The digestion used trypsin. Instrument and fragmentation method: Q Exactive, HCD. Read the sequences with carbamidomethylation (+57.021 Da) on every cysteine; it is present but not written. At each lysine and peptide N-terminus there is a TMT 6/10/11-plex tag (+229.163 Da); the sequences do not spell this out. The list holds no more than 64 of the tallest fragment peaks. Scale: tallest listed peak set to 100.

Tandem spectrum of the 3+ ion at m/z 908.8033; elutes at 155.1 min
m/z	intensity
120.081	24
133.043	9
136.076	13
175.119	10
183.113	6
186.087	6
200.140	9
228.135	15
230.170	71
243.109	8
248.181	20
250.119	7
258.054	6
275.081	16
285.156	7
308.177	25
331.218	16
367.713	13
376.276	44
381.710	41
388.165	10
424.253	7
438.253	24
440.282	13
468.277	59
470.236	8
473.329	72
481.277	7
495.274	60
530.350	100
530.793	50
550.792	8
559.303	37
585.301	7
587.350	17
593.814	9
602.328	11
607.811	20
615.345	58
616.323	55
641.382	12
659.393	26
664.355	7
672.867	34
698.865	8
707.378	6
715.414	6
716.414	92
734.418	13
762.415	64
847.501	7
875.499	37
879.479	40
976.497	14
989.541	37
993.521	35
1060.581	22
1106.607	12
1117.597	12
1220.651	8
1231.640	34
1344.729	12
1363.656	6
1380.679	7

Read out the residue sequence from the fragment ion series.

In neutral form, the 3+ precursor at m/z 908.8033 has a mass of 2723.388 Da.

y ions: C-terminus first, starting mass water plus a proton (19.018):
y1 376.276: +357.258 = K(+229.16)
y2 473.329: +97.053 = P
y3 530.350: +57.021 = G
y4 659.393: +129.043 = E
y5 716.414: +57.021 = G
y6 879.479: +163.065 = Y
y7 993.521: +114.042 = N
y8 1106.607: +113.086 = L/I
y9 1220.651: +114.044 = N
y10 1380.679: +160.028 = C(+57.02)
Interval from the last y ion to the full peptide (MH+): 1343.72 = an open gap

Beginning at a proton (1.007), read the b ions from the N-terminus:
b1 331.218: +330.211 = T with the terminal +229.16
b2 468.277: +137.059 = H
b3 615.345: +147.068 = F
b4 762.415: +147.070 = F
b5 875.499: +113.084 = L/I
b6 989.541: +114.042 = N
b7 1060.581: +71.040 = A
b8 1117.597: +57.016 = G
b9 1231.640: +114.043 = N
b10 1344.729: +113.089 = L/I

Calculated mass 2723.390 Da; matched peptide THFFLNAGNLCNLNYGEGPK. The ladders do not distinguish L from I.

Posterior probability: 99%
Explained peaks: 376.276 y1, 473.329 y2, 530.350 y3, 659.393 y4, 716.414 y5, 879.479 y6, 993.521 y7, 1106.607 y8, 1220.651 y9, 1380.679 y10, 331.218 b1, 468.277 b2, 615.345 b3, 308.177 b3++, 762.415 b4, 381.710 b4++, 875.499 b5, 438.253 b5++, 989.541 b6, 495.274 b6++, 1060.581 b7, 530.793 b7++, 1117.597 b8, 559.303 b8++, 1231.640 b9, 616.323 b9++, 1344.729 b10, 672.867 b10++, 641.382 y4-H2O, 976.497 y7-NH3, 1363.656 y10-NH3, 550.792 b8-NH3++, 607.811 b9-NH3++, 664.355 b10-NH3++, 440.282 a2, 587.350 a3, 734.418 a4, 847.501 a5, 186.087 int(NA), 200.140 int(LN-CO), 228.135 int(LN), 243.109 int(NAG), 275.081 int(CN), 285.156 int(GNL), 388.165 int(NLC), 120.081 imm. F, 133.043 imm. C(cam), 136.076 imm. Y, 230.170 intact tag